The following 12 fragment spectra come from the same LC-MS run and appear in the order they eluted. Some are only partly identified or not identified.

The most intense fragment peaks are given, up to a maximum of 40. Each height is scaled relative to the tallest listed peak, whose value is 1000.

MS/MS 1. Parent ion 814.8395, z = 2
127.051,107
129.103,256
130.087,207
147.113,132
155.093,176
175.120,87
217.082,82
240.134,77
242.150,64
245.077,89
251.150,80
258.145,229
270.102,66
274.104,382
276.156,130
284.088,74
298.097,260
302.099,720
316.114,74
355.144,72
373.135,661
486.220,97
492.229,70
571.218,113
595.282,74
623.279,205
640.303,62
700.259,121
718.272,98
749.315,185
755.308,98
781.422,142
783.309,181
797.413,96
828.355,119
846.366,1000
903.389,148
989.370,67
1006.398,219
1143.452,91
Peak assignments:
- y1, 147.113
- y2, 276.156
- y4, 492.229
- y6, 749.315
- y7, 846.366
- y8, 1006.398
- y9, 1143.452
- b3, 302.099
- b4, 373.135
- b5, 486.220
- b6, 623.279
- b7, 783.309
- y1-H2O, 129.103
- y1-NH3, 130.087
- y2-H2O, 258.145
- y7-H2O, 828.355
- y8-NH3, 989.370
- b3-H2O, 284.088
- a3, 274.104
- a6, 595.282
- internal-SE, 217.082
- internal-DE, 245.077
- internal-IH, 251.150
- internal-HC(cam)-CO, 270.102
- internal-HC(cam), 298.097
- internal-DEA, 316.114
- internal-C(cam)PP, 355.144
- internal-PPC(cam)SE, 571.218
- internal-PPC(cam)SEE, 700.259
Best hit: GDEAIHC(cam)PPC(cam)SEEK (confident)

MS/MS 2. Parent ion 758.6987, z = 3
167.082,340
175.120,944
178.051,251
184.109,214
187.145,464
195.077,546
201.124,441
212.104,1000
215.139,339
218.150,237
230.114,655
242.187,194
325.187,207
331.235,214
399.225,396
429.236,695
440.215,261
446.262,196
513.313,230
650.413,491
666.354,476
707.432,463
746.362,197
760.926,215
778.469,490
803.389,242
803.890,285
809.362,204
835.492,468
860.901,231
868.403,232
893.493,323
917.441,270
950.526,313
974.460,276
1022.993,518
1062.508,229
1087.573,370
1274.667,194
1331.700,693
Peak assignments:
- y1, 175.120
- y5, 650.413
- y6, 778.469
- y7, 893.493
- y8, 1087.573
- y10, 1331.700
- y10++, 666.354
- y11++, 746.362
- y12++, 803.389
- y13++, 860.901
- y14++, 917.441
- y15++, 974.460
- y16++, 1022.993
- b2, 230.114
- b2-H2O, 212.104
- internal-LK, 242.187
- internal-PNL, 325.187
- internal-PNLD, 440.215
- y12++ iso1, 803.890
Best hit: TQPNLDNC(cam)PFH(cam)DQPHLKR (tentative) or TQPNLDNC(cam)PFHDQPH(cam)LKR (doubtful) or TQPNLDNC(cam)PFHDQPHLK(cam)R (doubtful)

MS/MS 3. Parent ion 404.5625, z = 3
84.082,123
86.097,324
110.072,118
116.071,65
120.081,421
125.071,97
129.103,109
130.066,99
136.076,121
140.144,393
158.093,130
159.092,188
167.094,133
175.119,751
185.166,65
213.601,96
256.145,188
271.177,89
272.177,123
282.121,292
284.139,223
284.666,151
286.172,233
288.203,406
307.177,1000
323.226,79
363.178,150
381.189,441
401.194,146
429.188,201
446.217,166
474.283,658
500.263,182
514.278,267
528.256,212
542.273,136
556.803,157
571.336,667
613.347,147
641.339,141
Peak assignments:
- y1, 175.119
- y2, 288.203
- y3, 474.283
- y4, 571.336
- y4++, 286.172
- y8++, 556.803
- b3, 381.189
- b4, 528.256
- b5, 641.339
- y1-NH3, 158.093
- y2-NH3, 271.177
- b3-H2O, 363.178
- a4, 500.263
- a5, 613.347
- internal-PW-CO, 256.145
- internal-SH(cam), 282.121
- internal-PW, 284.139
- internal-SH(cam)F, 429.188
- internal-SH(cam)FL, 542.273
- imm L/I, 86.097
- imm H, 110.072
- imm F, 120.081
- imm W, 159.092
Best hit: VSH(cam)FLPWIR (tentative) or (cam)-VSHFLPWIR (doubtful)

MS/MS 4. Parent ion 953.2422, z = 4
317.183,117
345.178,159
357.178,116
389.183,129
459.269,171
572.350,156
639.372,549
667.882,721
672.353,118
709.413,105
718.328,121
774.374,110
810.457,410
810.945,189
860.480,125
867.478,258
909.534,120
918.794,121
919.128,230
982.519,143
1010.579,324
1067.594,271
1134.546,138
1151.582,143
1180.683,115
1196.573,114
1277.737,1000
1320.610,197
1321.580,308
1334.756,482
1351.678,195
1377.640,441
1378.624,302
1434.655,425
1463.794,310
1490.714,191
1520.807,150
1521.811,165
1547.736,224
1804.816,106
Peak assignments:
- y4, 459.269
- y5, 572.350
- y6, 709.413
- y7, 810.457
- y8, 909.534
- y9, 1010.579
- y11, 1180.683
- y12, 1277.737
- y12++, 639.372
- y13, 1463.794
- y14, 1520.807
- y19++, 982.519
- y21++, 1067.594
- b9, 1134.546
- b11, 1320.610
- b12, 1377.640
- b13, 1490.714
- b14, 1547.736
- b14++, 774.374
- internal-AVSS, 345.178
- internal-EGGI, 357.178
- y14 iso1, 1521.811
Best hit: ILTVEDHYYEGGIGEAVSSAVVGE(cam)PGITVTHLAVNR (doubtful) or ILTVEDHYYE(cam)GGIGEAVSSAVVGEPGITVTHLAVNR (doubtful)

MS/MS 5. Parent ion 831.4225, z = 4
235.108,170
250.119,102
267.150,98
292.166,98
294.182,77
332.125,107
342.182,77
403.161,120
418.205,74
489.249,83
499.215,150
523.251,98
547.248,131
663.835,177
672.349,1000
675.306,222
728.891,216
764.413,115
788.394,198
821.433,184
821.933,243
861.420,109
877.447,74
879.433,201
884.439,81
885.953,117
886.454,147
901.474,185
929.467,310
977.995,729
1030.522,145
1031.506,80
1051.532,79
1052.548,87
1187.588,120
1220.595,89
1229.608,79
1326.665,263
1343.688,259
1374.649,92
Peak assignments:
- y6, 901.474
- y10, 1343.688
- y10++, 672.349
- y11++, 728.891
- y12++, 764.413
- y13++, 821.433
- y14++, 885.953
- y15++, 929.467
- y16++, 977.995
- y17++, 1051.532
- b7, 879.433
- b10, 1220.595
- y6-NH3, 884.439
- y7-NH3, 1031.506
- y9-NH3, 1229.608
- y10-NH3, 1326.665
- y10-NH3++, 663.835
- y14-NH3++, 877.447
- b7-H2O, 861.420
- internal-YK, 292.166
- internal-PPF, 342.182
- internal-PPFF, 489.249
- internal-PSENA, 499.215
- y13++ iso1, 821.933
- y14++ iso1, 886.454
Best hit: EVYKIDMPPFFPSENAIPPTFYRPYFR selected as M+1 (fairly confident)

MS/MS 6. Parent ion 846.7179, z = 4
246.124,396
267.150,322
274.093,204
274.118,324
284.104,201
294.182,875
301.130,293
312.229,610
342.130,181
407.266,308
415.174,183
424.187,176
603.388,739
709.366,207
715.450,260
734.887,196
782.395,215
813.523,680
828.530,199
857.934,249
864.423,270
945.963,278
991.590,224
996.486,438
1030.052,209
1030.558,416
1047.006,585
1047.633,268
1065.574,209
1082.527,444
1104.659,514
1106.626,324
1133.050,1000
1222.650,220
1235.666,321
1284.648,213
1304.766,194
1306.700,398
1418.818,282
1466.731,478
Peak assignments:
- y2, 294.182
- y3, 407.266
- y5, 603.388
- y7, 813.523
- y9, 1047.633
- y10, 1104.659
- y12, 1304.766
- y13, 1418.818
- y18++, 1030.052
- y19++, 1065.574
- y22++, 1222.650
- b3, 312.229
- internal-WN, 301.130
- internal-PDE, 342.130
- internal-WNN, 415.174
- y18++ iso1, 1030.558
Best hit: VIVVWNNIGEKAPDELWNSLGPHPIPVIFK selected as M+2 (leaning) or VIVVWN(deam)NIGEKAPDELWNSLGPHPIPVIFK selected as M+1 (doubtful) or VIVVWNN(deam)IGEKAPDELWNSLGPHPIPVIFK selected as M+1 (doubtful)

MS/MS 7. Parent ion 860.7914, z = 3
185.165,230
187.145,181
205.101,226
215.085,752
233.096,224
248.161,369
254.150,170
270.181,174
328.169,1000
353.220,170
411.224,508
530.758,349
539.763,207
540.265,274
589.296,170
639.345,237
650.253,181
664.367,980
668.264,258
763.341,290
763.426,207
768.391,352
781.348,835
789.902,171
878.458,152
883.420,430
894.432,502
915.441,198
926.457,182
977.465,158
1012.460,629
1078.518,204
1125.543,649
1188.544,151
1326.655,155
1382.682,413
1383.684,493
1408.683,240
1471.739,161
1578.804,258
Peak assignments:
- y2, 248.161
- y3, 411.224
- y6, 664.367
- y8, 878.458
- y13, 1408.683
- y15, 1578.804
- y15++, 789.902
- y17++, 926.457
- b2, 233.096
- b2-H2O, 215.085
- b3-H2O, 328.169
- a2, 205.101
- internal-VPG, 254.150
- internal-LVG, 270.181
- internal-VPGV, 353.220
Best hit: MTLVGIISWGLGC(cam)GQKDVPGVYTK selected as M+1 (fairly confident)

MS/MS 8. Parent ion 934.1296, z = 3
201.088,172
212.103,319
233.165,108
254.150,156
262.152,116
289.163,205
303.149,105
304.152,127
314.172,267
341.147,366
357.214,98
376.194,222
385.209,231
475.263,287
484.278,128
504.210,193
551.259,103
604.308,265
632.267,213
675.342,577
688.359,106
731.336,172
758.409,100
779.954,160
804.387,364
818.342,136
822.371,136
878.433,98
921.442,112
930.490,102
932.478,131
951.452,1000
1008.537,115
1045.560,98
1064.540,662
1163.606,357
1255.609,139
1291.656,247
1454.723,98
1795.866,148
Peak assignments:
- y3, 289.163
- y4, 376.194
- y5, 475.263
- y6, 604.308
- y7, 675.342
- y8, 804.387
- y9, 951.452
- y10, 1064.540
- y11, 1163.606
- y12, 1291.656
- y13, 1454.723
- b2, 201.088
- b3, 314.172
- b4, 385.209
- b5, 484.278
- a4, 357.214
- internal-PN, 212.103
- internal-PNE, 341.147
- internal-PNEY, 504.210
- internal-PNEYQ, 632.267
- internal-PNEYQV, 731.336
Best hit: AELAVSTFWPNEYQVIFEAEVSGGR selected as M+1 (fairly confident) or AELAVSTFWPN(deam)EYQVIFEAEVSGGR (doubtful)

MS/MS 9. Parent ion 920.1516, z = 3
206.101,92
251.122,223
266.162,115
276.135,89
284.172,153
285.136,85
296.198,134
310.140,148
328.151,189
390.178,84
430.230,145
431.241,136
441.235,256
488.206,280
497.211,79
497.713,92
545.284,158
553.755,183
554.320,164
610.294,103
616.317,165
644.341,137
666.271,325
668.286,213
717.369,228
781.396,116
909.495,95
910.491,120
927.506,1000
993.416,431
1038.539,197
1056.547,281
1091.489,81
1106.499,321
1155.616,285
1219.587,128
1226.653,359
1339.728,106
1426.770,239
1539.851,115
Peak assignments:
- y2, 284.172
- y3, 431.241
- y4, 545.284
- y5, 616.317
- y6, 717.369
- y8, 927.506
- y9, 1056.547
- y10, 1155.616
- y11, 1226.653
- y12, 1339.728
- y13, 1426.770
- y14, 1539.851
- b8, 993.416
- b9, 1106.499
- b10, 1219.587
- y2-H2O, 266.162
- y8-H2O, 909.495
- y9-H2O, 1038.539
- b5-H2O, 666.271
- internal-FQ, 276.135
- internal-FH, 285.136
- internal-PT(-h2o)E, 310.140
- internal-FQN, 390.178
- internal-EPLT, 441.235
- internal-PLTANF, 644.341
Best hit: M(ox)FQNFPT(-h2o)ELLLSLAVEPLTANFHK (tentative) or M(ox)FQNFPTE(-h2o)LLLSLAVEPLTANFHK (doubtful)

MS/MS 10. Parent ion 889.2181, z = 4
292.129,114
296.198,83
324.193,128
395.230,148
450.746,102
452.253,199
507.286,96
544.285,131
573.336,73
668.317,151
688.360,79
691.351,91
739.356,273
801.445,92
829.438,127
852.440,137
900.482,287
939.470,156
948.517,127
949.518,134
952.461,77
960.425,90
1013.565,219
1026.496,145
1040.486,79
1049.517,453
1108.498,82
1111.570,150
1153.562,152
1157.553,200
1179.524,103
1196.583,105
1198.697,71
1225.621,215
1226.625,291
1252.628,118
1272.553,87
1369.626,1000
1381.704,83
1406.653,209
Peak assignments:
- y5, 544.285
- y6, 691.351
- y8, 952.461
- y9, 1049.517
- y10, 1196.583
- b10, 1040.486
- b11, 1153.562
- b12, 1252.628
Best hit: GTSQLHGMDLLVLLDLIGAPNPTFPNFFPNSAR selected as M+1 (fairly confident)

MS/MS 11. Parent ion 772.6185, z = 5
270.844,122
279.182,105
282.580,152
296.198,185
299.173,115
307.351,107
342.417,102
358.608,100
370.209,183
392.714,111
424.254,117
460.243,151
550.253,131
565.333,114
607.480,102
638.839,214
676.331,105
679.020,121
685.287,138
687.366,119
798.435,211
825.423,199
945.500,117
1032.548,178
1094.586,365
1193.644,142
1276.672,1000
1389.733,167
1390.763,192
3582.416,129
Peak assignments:
- y8, 1032.548
- y10, 1276.672
- y10++, 638.839
- b3, 299.173
- b4, 370.209
- b6-NH3, 565.333
- internal-VPV, 296.198
Best hit: LGQAVLSDVLQAGC(cam)VPVVIADSYILPFSEVLDWKR selected as M+1 (tentative)

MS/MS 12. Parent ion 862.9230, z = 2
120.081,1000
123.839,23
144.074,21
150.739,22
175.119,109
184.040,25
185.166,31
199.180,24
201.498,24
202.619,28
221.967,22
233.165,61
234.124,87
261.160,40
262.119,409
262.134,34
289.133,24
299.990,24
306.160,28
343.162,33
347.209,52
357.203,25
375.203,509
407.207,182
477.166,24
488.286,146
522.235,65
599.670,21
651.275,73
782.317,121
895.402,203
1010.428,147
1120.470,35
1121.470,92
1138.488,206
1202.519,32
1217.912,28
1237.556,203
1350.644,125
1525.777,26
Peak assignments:
- y1, 175.119
- y2, 306.160
- y3, 407.207
- y4, 522.235
- y5, 651.275
- y6, 782.317
- y7, 895.402
- y8, 1010.428
- y9, 1138.488
- y10, 1237.556
- y11, 1350.644
- b2, 262.119
- b3, 375.203
- b4, 488.286
- y2-NH3, 289.133
- y9-H2O, 1120.470
- y9-NH3, 1121.470
- a2, 234.124
- a3, 347.209
- internal-FL-CO, 233.165
- internal-FL, 261.160
- internal-VQD, 343.162
- internal-MEDT, 477.166
- imm F, 120.081
Best hit: (carb)-AFLLVQDIMEDTMR (fairly confident)

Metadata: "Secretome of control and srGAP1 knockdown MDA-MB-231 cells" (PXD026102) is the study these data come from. The sample was taken from Homo sapiens. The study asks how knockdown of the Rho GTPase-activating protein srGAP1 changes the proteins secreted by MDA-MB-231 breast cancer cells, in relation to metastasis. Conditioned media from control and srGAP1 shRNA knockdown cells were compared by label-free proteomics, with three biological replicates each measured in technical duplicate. Sample conditions: strain: MDA-MB-231; material: conditioned medium (secretome); health: breast cancer; time: 48 h conditioning. The digesting enzyme was trypsin. Spectrometer: Q Exactive HF.